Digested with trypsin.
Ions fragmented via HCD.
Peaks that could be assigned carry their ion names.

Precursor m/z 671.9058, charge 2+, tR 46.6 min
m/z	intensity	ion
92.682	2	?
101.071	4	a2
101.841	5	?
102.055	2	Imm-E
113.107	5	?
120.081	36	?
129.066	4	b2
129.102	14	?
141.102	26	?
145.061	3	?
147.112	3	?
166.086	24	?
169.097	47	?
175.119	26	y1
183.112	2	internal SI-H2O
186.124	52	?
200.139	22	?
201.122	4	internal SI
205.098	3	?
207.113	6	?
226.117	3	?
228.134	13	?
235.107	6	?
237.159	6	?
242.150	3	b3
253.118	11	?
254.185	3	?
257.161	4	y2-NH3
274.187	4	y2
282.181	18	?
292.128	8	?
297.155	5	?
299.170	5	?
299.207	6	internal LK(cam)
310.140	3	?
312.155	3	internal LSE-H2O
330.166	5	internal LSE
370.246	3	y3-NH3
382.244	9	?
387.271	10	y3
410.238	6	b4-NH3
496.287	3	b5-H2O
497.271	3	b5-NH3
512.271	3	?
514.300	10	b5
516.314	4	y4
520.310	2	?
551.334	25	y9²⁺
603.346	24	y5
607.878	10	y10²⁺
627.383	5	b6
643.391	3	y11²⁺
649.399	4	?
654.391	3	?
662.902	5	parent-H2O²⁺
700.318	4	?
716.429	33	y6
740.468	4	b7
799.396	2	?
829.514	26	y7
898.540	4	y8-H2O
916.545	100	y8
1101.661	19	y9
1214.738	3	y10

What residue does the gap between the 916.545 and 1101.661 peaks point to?
The step is 185.116; lysine (K) with carbamidomethylation has residue mass 185.116 and matches it.

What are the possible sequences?
1. GALK(cam)SILSELVR, probability 90%

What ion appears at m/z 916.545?
The ion observed at m/z 916.545 is y8. It represents the last 8 residues (SILSELVR), charge 1+.

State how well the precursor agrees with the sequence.
The calculated value is m/z 671.9063, and the resulting error is -0.7 ppm.

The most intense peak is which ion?
m/z 916.545 is identified as y8, representing the last 8 residues (SILSELVR), charge 1+.